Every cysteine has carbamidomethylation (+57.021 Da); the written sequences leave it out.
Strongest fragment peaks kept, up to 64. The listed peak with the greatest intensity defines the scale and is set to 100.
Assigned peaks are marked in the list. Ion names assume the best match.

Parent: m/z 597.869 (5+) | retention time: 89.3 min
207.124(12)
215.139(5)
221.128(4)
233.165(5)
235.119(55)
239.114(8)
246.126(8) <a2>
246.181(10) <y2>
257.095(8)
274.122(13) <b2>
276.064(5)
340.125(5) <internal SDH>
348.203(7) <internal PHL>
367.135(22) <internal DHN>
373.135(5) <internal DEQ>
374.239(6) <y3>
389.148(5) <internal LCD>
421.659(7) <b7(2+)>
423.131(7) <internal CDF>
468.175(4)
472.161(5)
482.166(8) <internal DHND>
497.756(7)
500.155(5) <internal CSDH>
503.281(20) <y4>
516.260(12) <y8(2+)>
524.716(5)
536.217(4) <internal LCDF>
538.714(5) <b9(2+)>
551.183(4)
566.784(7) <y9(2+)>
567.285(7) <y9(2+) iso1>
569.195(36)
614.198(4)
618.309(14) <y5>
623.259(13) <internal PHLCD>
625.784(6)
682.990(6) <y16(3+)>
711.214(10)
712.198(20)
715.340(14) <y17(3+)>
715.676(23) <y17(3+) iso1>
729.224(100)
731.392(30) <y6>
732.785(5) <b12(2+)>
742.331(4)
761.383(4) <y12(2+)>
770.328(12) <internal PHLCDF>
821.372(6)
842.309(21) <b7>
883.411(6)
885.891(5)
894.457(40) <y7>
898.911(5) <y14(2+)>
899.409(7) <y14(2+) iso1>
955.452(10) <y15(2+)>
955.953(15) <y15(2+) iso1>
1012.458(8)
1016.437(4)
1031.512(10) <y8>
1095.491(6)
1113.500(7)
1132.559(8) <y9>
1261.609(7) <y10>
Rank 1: LCSDHNDPHLCDFIETHYLDEQVK
P(correct): 99%
Mods: only the fixed ones; Explained intensity: 54%; Protein: Ferritin (LOC127351862, A0A8C4I394); Location: 118-141; Measured neutral mass: 2984.309 Da; Order not fixed by the main ion series: L1-C2, S3-D7, C11-D12, F13-I14, V23-K24

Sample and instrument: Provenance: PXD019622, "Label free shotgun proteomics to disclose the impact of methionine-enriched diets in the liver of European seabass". Sample: Dicentrarchus labrax. Sample conditions: material: liver; time: 85 days of feeding. The protease used was trypsin. Analysis was carried out on Q Exactive.